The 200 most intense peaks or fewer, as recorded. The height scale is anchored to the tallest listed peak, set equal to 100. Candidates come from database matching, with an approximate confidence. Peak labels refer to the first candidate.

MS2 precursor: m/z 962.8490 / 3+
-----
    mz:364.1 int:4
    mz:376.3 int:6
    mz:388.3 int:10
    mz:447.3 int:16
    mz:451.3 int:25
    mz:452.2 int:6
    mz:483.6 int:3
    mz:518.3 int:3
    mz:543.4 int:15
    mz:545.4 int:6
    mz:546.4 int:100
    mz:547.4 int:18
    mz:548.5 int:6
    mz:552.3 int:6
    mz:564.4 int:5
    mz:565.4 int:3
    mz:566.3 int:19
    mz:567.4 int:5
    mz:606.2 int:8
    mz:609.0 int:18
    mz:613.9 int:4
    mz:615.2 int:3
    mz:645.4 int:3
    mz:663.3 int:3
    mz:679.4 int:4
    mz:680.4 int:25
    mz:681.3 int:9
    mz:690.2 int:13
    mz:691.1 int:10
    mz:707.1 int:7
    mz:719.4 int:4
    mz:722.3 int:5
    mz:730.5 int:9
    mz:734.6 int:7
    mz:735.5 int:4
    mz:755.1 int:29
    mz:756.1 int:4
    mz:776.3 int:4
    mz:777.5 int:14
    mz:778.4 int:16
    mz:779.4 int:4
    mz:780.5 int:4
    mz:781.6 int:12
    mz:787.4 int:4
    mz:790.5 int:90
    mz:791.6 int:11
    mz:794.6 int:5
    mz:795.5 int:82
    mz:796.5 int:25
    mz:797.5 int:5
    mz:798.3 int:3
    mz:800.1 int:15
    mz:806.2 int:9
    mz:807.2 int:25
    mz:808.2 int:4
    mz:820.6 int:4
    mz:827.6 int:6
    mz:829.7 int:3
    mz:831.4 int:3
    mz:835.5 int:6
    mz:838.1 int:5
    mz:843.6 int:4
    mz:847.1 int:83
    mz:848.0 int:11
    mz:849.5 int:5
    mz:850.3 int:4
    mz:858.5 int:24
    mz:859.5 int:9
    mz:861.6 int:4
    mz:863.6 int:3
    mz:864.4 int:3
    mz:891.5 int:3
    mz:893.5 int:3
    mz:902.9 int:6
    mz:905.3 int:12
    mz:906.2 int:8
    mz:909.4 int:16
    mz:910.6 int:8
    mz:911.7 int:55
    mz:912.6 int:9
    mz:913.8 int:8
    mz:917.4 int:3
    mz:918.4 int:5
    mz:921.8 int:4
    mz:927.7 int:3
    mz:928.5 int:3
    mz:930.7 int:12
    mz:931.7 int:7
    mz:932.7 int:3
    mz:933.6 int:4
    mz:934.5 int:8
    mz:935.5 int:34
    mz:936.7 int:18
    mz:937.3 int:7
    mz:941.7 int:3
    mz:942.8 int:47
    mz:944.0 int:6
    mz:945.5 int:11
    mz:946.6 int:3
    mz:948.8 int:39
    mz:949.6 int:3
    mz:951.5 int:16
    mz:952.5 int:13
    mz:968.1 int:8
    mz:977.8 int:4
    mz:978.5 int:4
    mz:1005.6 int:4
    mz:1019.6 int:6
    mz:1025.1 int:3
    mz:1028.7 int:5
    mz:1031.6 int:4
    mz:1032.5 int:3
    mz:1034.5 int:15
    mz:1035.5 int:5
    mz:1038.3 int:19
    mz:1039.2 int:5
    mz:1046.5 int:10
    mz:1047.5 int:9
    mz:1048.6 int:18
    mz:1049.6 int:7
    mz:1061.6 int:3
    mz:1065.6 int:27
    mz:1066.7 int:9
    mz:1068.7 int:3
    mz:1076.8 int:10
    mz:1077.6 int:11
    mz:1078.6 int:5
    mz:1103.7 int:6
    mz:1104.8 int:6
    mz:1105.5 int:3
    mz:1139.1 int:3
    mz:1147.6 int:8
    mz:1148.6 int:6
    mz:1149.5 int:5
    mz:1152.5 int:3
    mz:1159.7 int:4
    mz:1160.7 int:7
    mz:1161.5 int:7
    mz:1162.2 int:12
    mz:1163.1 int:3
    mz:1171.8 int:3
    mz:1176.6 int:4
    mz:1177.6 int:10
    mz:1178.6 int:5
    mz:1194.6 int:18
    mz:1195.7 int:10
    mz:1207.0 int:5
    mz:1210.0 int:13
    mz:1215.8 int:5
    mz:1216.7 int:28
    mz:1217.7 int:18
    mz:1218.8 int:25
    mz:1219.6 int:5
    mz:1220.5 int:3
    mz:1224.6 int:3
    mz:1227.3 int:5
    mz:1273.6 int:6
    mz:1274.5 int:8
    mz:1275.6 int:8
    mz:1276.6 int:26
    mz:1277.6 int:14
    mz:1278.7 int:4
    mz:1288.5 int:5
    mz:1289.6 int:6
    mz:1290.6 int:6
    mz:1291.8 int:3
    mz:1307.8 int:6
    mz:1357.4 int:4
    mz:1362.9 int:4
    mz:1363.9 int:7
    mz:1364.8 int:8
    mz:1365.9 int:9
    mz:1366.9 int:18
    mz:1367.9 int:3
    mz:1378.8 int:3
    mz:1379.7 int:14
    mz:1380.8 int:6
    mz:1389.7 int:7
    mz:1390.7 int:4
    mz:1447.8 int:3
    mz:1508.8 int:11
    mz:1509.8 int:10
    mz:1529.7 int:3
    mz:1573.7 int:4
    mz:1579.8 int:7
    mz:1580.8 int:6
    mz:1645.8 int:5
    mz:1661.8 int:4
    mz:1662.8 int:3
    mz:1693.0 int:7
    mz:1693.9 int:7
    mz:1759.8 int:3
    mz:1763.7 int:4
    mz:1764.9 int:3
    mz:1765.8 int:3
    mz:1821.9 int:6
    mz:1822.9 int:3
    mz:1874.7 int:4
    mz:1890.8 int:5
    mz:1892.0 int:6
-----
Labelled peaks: y1 = 451.3, y2 = 566.3, y3 = 680.4, y4 = 795.5, y5 = 952.5, y6 = 1065.6, y7 = 1194.6, y8 = 1307.8, y9 = 1378.8, b1 = 376.3, b2 = 447.3, b3 = 546.4, b5 = 730.5, b6 = 787.4, b7 = 858.5, b8 = 945.5, b10 = 1103.7, b11 = 1216.7, b11++ = 609.0, b12 = 1379.7, b13 = 1508.8, b13++ = 755.1, b14 = 1579.8, b14++ = 790.5, b15 = 1693.0, b15++ = 847.1, b16 = 1821.9, b16++ = 911.7, b17++ = 968.1, b21++ = 1218.8, y4-H2O = 777.5, y4-NH3 = 778.4, y5-H2O = 934.5, y5-NH3 = 935.5, y6-NH3 = 1048.6, y7-H2O = 1176.6, y7-NH3 = 1177.6, y19-H2O++ = 1162.2, b14-H2O++ = 781.6, a3 = 518.3, y9++ or b12++ = 690.2, b9 or b18++ = 1046.5, y1 13C = 452.2, b3 13C = 547.4, y2 13C = 567.4, y3 13C = 681.3, y4-NH3 13C = 779.4, y4 13C = 796.5, b7 13C = 859.5, y5-NH3 13C = 936.7, b8 13C = 946.6, y6-NH3 13C = 1049.6, y6 13C = 1066.7, y7-NH3 13C = 1178.6, y7 13C = 1195.7, b11 13C = 1217.7, b12 13C = 1380.8, b13 13C = 1509.8, b14 13C = 1580.8, b15 13C = 1693.9, b16 13C = 1822.9
First choice: (tmtpro)-AAVPSGASTGIYEALELR(cit)DNDK(tmtpro)
Reliability: 0.90
Cleavages seen: 19 of 21
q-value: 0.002
Protein's organism: Homo sapiens
Order not fixed by the main ion series: P4-S5, T9-G10

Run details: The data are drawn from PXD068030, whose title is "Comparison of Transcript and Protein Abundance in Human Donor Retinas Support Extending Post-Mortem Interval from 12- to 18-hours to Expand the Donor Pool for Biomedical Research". Organism: Homo sapiens. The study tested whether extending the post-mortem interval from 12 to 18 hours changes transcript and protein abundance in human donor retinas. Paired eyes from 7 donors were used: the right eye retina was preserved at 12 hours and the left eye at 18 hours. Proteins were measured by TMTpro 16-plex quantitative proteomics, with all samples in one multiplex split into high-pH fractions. Recorded for this sample: material: retina (macular punch inferior to fovea); mixed in multiplex: post-mortem interval 12 h and 18 h, 7 donors; fraction: high pH fraction 23% acetonitrile. The peptides result from digestion with trypsin. Instrument used: Orbitrap Eclipse. Fragmentation used: CID. The fragment scans are low resolution (about ±0.5 m/z).